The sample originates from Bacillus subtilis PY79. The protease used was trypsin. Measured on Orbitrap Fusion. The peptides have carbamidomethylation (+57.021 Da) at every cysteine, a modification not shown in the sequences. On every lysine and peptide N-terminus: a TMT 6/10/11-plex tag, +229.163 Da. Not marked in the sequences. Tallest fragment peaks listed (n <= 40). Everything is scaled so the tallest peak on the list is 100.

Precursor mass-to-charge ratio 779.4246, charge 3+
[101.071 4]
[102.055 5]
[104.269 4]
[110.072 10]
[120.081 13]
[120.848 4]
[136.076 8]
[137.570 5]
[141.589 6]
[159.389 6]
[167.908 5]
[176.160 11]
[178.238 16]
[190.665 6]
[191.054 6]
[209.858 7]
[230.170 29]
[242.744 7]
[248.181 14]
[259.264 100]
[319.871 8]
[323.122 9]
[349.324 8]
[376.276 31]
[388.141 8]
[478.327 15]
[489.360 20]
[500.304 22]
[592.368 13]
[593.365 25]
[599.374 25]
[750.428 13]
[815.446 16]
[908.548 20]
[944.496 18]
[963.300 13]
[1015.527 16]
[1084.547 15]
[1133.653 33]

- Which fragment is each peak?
  376.28 is y1, 489.36 is y2, 908.55 is y6, 1133.65 is y8, 500.30 is b3, 599.37 is b4, 815.45 is b6, 944.50 is b7, 1015.53 is b8, 1084.55 is b9-H2O, 101.07 is immonium Q, 102.06 is immonium E, 120.08 is immonium F, 230.17 is intact tag

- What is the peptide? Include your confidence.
  * AAQVSEEASTPQGFNTLK | confident, 99%